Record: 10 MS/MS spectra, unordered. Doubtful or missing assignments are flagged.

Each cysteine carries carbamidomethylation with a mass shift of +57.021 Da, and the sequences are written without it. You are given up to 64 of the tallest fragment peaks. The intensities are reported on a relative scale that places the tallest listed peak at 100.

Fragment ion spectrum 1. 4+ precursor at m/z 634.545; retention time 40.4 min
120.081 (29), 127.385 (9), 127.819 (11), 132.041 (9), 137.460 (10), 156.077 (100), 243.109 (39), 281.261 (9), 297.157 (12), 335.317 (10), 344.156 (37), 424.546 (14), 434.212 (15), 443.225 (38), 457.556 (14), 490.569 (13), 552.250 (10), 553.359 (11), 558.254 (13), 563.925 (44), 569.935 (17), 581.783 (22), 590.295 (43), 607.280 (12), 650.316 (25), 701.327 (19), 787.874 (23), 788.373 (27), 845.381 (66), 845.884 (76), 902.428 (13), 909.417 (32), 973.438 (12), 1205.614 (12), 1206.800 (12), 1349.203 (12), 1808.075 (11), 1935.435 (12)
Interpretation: DQRYITNRDHSTSDQQFVTSH
Match probability: 99%
PTMs: none; Backbone bonds with an ion: 10 of 20; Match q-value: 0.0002; Neutral mass: 2534.151 Da; Residues the ladder does not order: D1-D9, S11-S13
Peak identities:
120.081 29 Imm-F
127.385 9 ?
127.819 11 ?
132.041 9 ?
137.460 10 ?
156.077 100 y_1
243.109 39 y_2
281.261 9 ?
297.157 12 ?
335.317 10 ?
344.156 37 y_3
424.546 14 ?
434.212 15 ?
443.225 38 y_4
457.556 14 ?
490.569 13 ?
552.250 10 ?
553.359 11 ?
558.254 13 ?
563.925 44 b_14 3+
569.935 17 ?
581.783 22 b_9 2+
590.295 43 y_5
607.280 12 ?
650.316 25 b_10 2+
701.327 19 y_6-NH3
787.874 23 b_13 2+
788.373 27 b_13 2+ iso1
845.381 66 b_14 2+
845.884 76 b_14 2+ iso1
902.428 13 ?
909.417 32 b_15 2+
973.438 12 b_16 2+
1205.614 12 ?
1206.800 12 ?
1349.203 12 ?
1808.075 11 ?
1935.435 12 ?

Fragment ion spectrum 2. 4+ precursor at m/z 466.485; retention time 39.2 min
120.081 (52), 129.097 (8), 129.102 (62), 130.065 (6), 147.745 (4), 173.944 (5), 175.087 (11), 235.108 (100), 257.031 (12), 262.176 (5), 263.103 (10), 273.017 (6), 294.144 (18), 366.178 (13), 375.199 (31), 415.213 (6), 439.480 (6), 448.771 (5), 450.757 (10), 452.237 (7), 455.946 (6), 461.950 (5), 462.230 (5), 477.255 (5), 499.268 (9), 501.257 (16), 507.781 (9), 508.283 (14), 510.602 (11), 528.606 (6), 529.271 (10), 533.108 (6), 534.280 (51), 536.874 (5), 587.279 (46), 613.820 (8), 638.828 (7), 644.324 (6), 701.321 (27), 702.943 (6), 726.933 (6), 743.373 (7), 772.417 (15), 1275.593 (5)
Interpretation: DFVDRCLKKNPDERA
Match probability: 90%
PTMs: only the fixed ones; Backbone bonds with an ion: 6 of 14; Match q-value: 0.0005; Neutral mass: 1861.911 Da; Residues the ladder does not order: D1-F2, D4-K8, P11-D12, E13-A15
Peak identities:
120.081 52 Imm-F
129.097 8 ?
129.102 62 ?
130.065 6 ?
147.745 4 ?
173.944 5 ?
175.087 11 ?
235.108 100 a_2
257.031 12 ?
262.176 5 ?
263.103 10 b_2
273.017 6 ?
294.144 18 y_5 2+
366.178 13 ?
375.199 31 y_3
415.213 6 y_7 2+
439.480 6 ?
448.771 5 ?
450.757 10 ?
452.237 7 ?
455.946 6 ?
461.950 5 ?
462.230 5 parent-NH3 4+
477.255 5 ?
499.268 9 ?
501.257 16 y_12 3+
507.781 9 ?
508.283 14 ?
510.602 11 ?
528.606 6 ?
529.271 10 ?
533.108 6 ?
534.280 51 y_13 3+
536.874 5 ?
587.279 46 y_5
613.820 8 ?
638.828 7 b_10 2+
644.324 6 ?
701.321 27 y_6
702.943 6 ?
726.933 6 ?
743.373 7 ?
772.417 15 ?
1275.593 5 ?

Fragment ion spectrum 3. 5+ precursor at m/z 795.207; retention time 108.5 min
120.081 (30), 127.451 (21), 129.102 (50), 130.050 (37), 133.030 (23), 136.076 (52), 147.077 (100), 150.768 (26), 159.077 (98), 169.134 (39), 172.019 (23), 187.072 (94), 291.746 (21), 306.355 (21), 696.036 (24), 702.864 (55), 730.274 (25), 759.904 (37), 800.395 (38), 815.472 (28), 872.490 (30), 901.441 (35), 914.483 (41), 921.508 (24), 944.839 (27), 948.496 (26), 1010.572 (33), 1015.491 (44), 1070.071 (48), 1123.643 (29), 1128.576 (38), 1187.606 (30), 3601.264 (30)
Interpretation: DAMPVTFKEITPNYNLPEKWKEVILNTGGTHSTLQ
Match probability: 60%
Neutral mass: 3970.999 Da
Peak identities:
120.081 30 Imm-F
127.451 21 ?
129.102 50 ?
130.050 37 y_1-NH3
133.030 23 ?
136.076 52 Imm-Y
147.077 100 y_1
150.768 26 ?
159.077 98 a_2
169.134 39 ?
172.019 23 ?
187.072 94 b_2
291.746 21 ?
306.355 21 ?
696.036 24 ?
702.864 55 ?
730.274 25 ?
759.904 37 ?
800.395 38 y_8
815.472 28 ?
872.490 30 ?
901.441 35 y_9
914.483 41 ?
921.508 24 ?
944.839 27 ?
948.496 26 ?
1010.572 33 ?
1015.491 44 y_10
1070.071 48 ?
1123.643 29 ?
1128.576 38 y_11
1187.606 30 ?
3601.264 30 ?

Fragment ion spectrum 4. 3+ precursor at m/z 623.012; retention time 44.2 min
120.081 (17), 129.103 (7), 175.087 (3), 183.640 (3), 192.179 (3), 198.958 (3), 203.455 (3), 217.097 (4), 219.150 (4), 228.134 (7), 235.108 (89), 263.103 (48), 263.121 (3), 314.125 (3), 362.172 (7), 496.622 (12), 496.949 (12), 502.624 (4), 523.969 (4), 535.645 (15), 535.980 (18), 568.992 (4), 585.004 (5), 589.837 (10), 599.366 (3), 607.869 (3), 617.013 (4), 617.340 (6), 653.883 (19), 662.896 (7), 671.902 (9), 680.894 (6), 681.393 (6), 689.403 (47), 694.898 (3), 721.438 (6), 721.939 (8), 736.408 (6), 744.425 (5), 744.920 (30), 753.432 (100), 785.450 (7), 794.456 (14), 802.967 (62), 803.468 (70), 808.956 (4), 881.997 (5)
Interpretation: DFVQAKTVRKNRIEY
Match probability: 90%
PTMs: none; Backbone bonds with an ion: 5 of 14; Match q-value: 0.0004; Neutral mass: 1866.014 Da; Residues the ladder does not order: D1-F2, T7-Y15
Peak identities:
120.081 17 Imm-F
129.103 7 ?
175.087 3 ?
183.640 3 ?
192.179 3 ?
198.958 3 ?
203.455 3 ?
217.097 4 ?
219.150 4 ?
228.134 7 internal VQ
235.108 89 a_2
263.103 48 b_2
263.121 3 ?
314.125 3 ?
362.172 7 b_3
496.622 12 ?
496.949 12 ?
502.624 4 y_12 3+
523.969 4 ?
535.645 15 y_13 3+
535.980 18 y_13 3+ iso1
568.992 4 ?
585.004 5 ?
589.837 10 y_9 2+
599.366 3 ?
607.869 3 ?
617.013 4 parent-H2O 3+
617.340 6 parent-NH3 3+
653.883 19 y_10 2+
662.896 7 ?
671.902 9 ?
680.894 6 y_11-NH3 2+
681.393 6 y_11-NH3 2+ iso1
689.403 47 y_11 2+
694.898 3 ?
721.438 6 ?
721.939 8 ?
736.408 6 ?
744.425 5 y_12-H2O 2+
744.920 30 y_12-NH3 2+
753.432 100 y_12 2+
785.450 7 ?
794.456 14 y_13-NH3 2+
802.967 62 y_13 2+
803.468 70 y_13 2+ iso1
808.956 4 ?
881.997 5 ?

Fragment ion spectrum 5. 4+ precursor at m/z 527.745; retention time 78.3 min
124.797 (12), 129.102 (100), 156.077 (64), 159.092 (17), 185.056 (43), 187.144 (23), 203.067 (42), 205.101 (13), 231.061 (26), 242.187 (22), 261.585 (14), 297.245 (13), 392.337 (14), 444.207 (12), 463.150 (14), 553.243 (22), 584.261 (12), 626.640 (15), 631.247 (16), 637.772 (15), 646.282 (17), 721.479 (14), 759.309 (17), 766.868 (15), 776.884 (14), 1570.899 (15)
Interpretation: DDMTLKIWSMKQDTCVH
Match probability: 99%
PTMs: only the fixed ones; Backbone bonds with an ion: 9 of 16; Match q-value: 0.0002; Neutral mass: 2106.951 Da; Residues the ladder does not order: M3-T4, K6-I7, S9-M10, D13-V16
Peak identities:
124.797 12 ?
129.102 100 ?
156.077 64 y_1
159.092 17 Imm-W
185.056 43 ?
187.144 23 ?
203.067 42 a_2
205.101 13 ?
231.061 26 b_2
242.187 22 internal LK
261.585 14 ?
297.245 13 ?
392.337 14 ?
444.207 12 y_7 2+
463.150 14 b_4
553.243 22 y_9 2+
584.261 12 ?
626.640 15 y_15 3+
631.247 16 y_5
637.772 15 y_10-NH3 2+
646.282 17 y_10 2+
721.479 14 ?
759.309 17 y_6
766.868 15 y_12 2+
776.884 14 ?
1570.899 15 ?

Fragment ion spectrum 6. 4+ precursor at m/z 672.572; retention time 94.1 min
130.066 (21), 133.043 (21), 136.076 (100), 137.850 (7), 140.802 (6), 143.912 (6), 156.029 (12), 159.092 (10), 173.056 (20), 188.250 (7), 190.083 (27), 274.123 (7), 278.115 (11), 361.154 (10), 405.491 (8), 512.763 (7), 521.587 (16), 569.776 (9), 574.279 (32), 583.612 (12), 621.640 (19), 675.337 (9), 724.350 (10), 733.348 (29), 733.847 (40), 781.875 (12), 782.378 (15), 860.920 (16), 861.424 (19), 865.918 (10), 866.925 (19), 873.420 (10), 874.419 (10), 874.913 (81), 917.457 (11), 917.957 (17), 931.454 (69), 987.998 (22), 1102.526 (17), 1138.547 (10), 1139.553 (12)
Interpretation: DRVKCVDQHPTEPWLLCSLYNG
Match probability: 90%
PTMs: only the fixed ones; Backbone bonds with an ion: 8 of 21; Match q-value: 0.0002; Neutral mass: 2686.259 Da; Residues the ladder does not order: D1-D7, Q8-H9, P10-E12, C17-Y20, N21-G22
Peak identities:
130.066 21 ?
133.043 21 Imm-C(cam)
136.076 100 Imm-Y
137.850 7 ?
140.802 6 ?
143.912 6 ?
156.029 12 ?
159.092 10 Imm-W
173.056 20 y_2-NH3
188.250 7 ?
190.083 27 y_2
274.123 7 internal LC
278.115 11 internal YN
361.154 10 internal LCS
405.491 8 ?
512.763 7 ?
521.587 16 b_13 3+
569.776 9 b_9 2+
574.279 32 ?
583.612 12 b_14 3+
621.640 19 ?
675.337 9 ?
724.350 10 ?
733.348 29 b_12 2+
733.847 40 b_12 2+ iso1
781.875 12 b_13 2+
782.378 15 b_13 2+ iso1
860.920 16 ?
861.424 19 ?
865.918 10 ?
866.925 19 ?
873.420 10 b_7
874.419 10 b_7 iso1
874.913 81 b_14 2+
917.457 11 ?
917.957 17 ?
931.454 69 b_15 2+
987.998 22 b_16 2+
1102.526 17 b_18-H2O 2+
1138.547 10 b_9
1139.553 12 b_9 iso1

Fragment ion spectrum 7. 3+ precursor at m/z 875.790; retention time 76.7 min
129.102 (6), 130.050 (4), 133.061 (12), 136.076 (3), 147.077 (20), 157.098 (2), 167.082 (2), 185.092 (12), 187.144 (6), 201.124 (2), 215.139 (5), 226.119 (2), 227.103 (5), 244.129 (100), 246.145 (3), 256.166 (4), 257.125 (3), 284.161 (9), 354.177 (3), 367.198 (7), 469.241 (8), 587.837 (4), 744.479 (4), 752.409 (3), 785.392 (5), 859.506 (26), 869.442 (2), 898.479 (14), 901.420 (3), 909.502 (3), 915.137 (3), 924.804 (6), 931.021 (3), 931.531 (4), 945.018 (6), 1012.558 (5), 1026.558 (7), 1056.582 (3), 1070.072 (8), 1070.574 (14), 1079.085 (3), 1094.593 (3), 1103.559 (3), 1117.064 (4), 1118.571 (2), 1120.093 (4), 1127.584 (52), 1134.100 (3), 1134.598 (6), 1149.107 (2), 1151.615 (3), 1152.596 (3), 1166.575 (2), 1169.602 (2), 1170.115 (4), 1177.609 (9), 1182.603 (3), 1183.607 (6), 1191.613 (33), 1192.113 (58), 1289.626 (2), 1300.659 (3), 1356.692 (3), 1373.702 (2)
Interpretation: DGGAGRVTAIPVGPAQRLTAYSDQPQ
Match probability: 90%
PTMs: none; Backbone bonds with an ion: 12 of 25; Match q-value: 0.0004; Neutral mass: 2624.348 Da; Residues the ladder does not order: D1-G5, R6-A9, P11-V12, P14-T19
Peak identities:
129.102 6 internal VG-CO
130.050 4 y_1-NH3
133.061 12 ?
136.076 3 Imm-Y
147.077 20 y_1
157.098 2 internal VG
167.082 2 ?
185.092 12 ?
187.144 6 internal LT-CO
201.124 2 internal VT
215.139 5 internal LT
226.119 2 y_2-H2O
227.103 5 y_2-NH3
244.129 100 y_2
246.145 3 ?
256.166 4 ?
257.125 3 ?
284.161 9 ?
354.177 3 y_3-H2O
367.198 7 ?
469.241 8 ?
587.837 4 ?
744.479 4 ?
752.409 3 ?
785.392 5 b_9
859.506 26 ?
869.442 2 ?
898.479 14 b_10
901.420 3 ?
909.502 3 b_19 2+
915.137 3 ?
924.804 6 ?
931.021 3 ?
931.531 4 ?
945.018 6 b_20 2+
1012.558 5 ?
1026.558 7 b_21 2+
1056.582 3 ?
1070.072 8 b_22 2+
1070.574 14 b_22 2+ iso1
1079.085 3 ?
1094.593 3 b_12
1103.559 3 ?
1117.064 4 ?
1118.571 2 b_23-H2O 2+
1120.093 4 ?
1127.584 52 b_23 2+
1134.100 3 ?
1134.598 6 y_21 2+
1149.107 2 ?
1151.615 3 b_13
1152.596 3 ?
1166.575 2 ?
1169.602 2 ?
1170.115 4 ?
1177.609 9 ?
1182.603 3 b_24-H2O 2+
1183.607 6 ?
1191.613 33 b_24 2+
1192.113 58 b_24 2+ iso1
1289.626 2 y_11-NH3
1300.659 3 ?
1356.692 3 ?
1373.702 2 ?

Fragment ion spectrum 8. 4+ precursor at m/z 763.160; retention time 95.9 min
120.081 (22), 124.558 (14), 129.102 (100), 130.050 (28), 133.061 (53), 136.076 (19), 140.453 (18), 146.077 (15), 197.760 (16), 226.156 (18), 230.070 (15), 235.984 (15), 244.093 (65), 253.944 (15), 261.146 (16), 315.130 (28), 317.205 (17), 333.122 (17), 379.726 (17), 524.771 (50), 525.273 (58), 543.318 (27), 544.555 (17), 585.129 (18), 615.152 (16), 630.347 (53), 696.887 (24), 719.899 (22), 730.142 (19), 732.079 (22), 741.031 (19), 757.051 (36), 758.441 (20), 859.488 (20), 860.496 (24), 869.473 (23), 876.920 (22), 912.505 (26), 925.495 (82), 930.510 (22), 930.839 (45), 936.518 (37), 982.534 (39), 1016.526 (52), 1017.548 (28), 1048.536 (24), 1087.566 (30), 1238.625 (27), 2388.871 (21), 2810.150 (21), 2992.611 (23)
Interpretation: DQALELRKYFKSLGAEIAEEKSPKGIE
Match probability: 90%
PTMs: none; Backbone bonds with an ion: 10 of 26; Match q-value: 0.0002; Neutral mass: 3048.611 Da; Residues the ladder does not order: D1-Q2, L4-K11, S12-E16, P23-G25, I26-E27
Peak identities:
120.081 22 Imm-F
124.558 14 ?
129.102 100 ?
130.050 28 y_1-H2O
133.061 53 ?
136.076 19 Imm-Y
140.453 18 ?
146.077 15 ?
197.760 16 ?
226.156 18 internal PK
230.070 15 ?
235.984 15 ?
244.093 65 b_2
253.944 15 ?
261.146 16 y_2
315.130 28 b_3
317.205 17 ?
333.122 17 ?
379.726 17 y_7 2+
524.771 50 ?
525.273 58 ?
543.318 27 y_5
544.555 17 ?
585.129 18 ?
615.152 16 ?
630.347 53 y_6
696.887 24 b_11 2+
719.899 22 ?
730.142 19 ?
732.079 22 ?
741.031 19 ?
757.051 36 ?
758.441 20 y_7
859.488 20 ?
860.496 24 ?
869.473 23 y_8-H2O
876.920 22 ?
912.505 26 y_24 3+
925.495 82 b_16 2+
930.510 22 ?
930.839 45 ?
936.518 37 ?
982.534 39 ?
1016.526 52 y_9
1017.548 28 b_18 2+
1048.536 24 ?
1087.566 30 y_10
1238.625 27 ?
2388.871 21 ?
2810.150 21 ?
2992.611 23 ?

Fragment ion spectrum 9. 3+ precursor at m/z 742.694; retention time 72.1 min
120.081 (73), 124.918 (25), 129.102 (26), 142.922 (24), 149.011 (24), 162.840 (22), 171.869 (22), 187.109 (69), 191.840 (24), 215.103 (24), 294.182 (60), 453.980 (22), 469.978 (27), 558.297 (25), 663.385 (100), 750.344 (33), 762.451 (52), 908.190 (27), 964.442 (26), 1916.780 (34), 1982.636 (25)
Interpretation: DVSKNGSEFEQNEVGNVVFK
Match probability: 90%
PTMs: none; Backbone bonds with an ion: 5 of 19; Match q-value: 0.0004; Neutral mass: 2225.060 Da; Residues the ladder does not order: D1-V2, S3-F9, E10-E13, G15-V18, F19-K20
Peak identities:
120.081 73 Imm-F
124.918 25 ?
129.102 26 y_1-H2O
142.922 24 ?
149.011 24 ?
162.840 22 ?
171.869 22 ?
187.109 69 a_2
191.840 24 ?
215.103 24 b_2
294.182 60 y_2
453.980 22 ?
469.978 27 ?
558.297 25 y_10-H2O 2+
663.385 100 y_6
750.344 33 ?
762.451 52 y_7
908.190 27 ?
964.442 26 b_9
1916.780 34 ?
1982.636 25 ?

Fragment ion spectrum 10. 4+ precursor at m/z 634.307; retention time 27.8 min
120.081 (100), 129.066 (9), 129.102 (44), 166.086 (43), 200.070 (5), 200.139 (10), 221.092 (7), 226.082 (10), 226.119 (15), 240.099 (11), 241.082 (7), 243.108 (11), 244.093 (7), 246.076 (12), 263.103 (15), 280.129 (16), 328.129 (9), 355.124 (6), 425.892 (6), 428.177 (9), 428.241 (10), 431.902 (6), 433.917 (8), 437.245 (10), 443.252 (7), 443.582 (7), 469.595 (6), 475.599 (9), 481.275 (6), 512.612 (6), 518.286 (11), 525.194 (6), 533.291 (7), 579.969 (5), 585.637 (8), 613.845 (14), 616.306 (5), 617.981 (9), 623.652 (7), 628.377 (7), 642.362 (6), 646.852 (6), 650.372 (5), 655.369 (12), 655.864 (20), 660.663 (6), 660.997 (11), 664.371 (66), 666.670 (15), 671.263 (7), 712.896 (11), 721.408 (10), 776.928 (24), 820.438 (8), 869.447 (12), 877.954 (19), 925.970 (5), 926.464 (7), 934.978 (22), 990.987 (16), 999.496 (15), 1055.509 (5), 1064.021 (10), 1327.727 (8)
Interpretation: AKKKGDEKVNQTPQSDNEEQNF
Match probability: 99%
PTMs: none; Backbone bonds with an ion: 13 of 21; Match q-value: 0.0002; Neutral mass: 2533.199 Da; Residues the ladder does not order: A1-K2, K3-D6, E7-Q11
Peak identities:
120.081 100 Imm-F
129.066 9 ?
129.102 44 ?
166.086 43 y_1
200.070 5 ?
200.139 10 b_2
221.092 7 ?
226.082 10 internal NE-H2O
226.119 15 internal PQ
240.099 11 ?
241.082 7 ?
243.108 11 internal NQ
244.093 7 internal NE
246.076 12 ?
263.103 15 y_2-NH3
280.129 16 y_2
328.129 9 ?
355.124 6 ?
425.892 6 ?
428.177 9 internal PQSD
428.241 10 ?
431.902 6 ?
433.917 8 ?
437.245 10 ?
443.252 7 b_12 3+
443.582 7 b_12 3+ iso1
469.595 6 ?
475.599 9 b_13 3+
481.275 6 ?
512.612 6 ?
518.286 11 b_14 3+
525.194 6 ?
533.291 7 ?
579.969 5 ?
585.637 8 b_16 3+
613.845 14 b_11 2+
616.306 5 ?
617.981 9 ?
623.652 7 b_17 3+
628.377 7 b_6
642.362 6 ?
646.852 6 ?
650.372 5 ?
655.369 12 b_12-H2O 2+
655.864 20 b_12-NH3 2+
660.663 6 ?
660.997 11 ?
664.371 66 b_12 2+
666.670 15 b_18 3+
671.263 7 internal PQSDNE
712.896 11 b_13 2+
721.408 10 ?
776.928 24 b_14 2+
820.438 8 b_15 2+
869.447 12 b_16-NH3 2+
877.954 19 b_16 2+
925.970 5 b_17-H2O 2+
926.464 7 b_17-NH3 2+
934.978 22 b_17 2+
990.987 16 b_18-NH3 2+
999.496 15 b_18 2+
1055.509 5 b_19-NH3 2+
1064.021 10 b_19 2+
1327.727 8 b_12

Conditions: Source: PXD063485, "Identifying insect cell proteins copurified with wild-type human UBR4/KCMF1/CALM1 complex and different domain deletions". organism=Trichoplusia ni. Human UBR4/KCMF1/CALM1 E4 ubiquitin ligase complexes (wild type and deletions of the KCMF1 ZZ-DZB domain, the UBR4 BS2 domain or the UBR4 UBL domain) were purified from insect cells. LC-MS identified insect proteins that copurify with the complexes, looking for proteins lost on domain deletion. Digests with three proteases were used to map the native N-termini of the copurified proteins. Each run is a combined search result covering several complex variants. Sample details: strain: High Five cells; material: purified recombinant human UBR4/KCMF1/CALM1 complex with copurified insect proteins; extract: HisTrap affinity and size-exclusion purification. Enzyme used for proteolysis: Asp-N. Measured on Orbitrap Exploris 480 (HCD).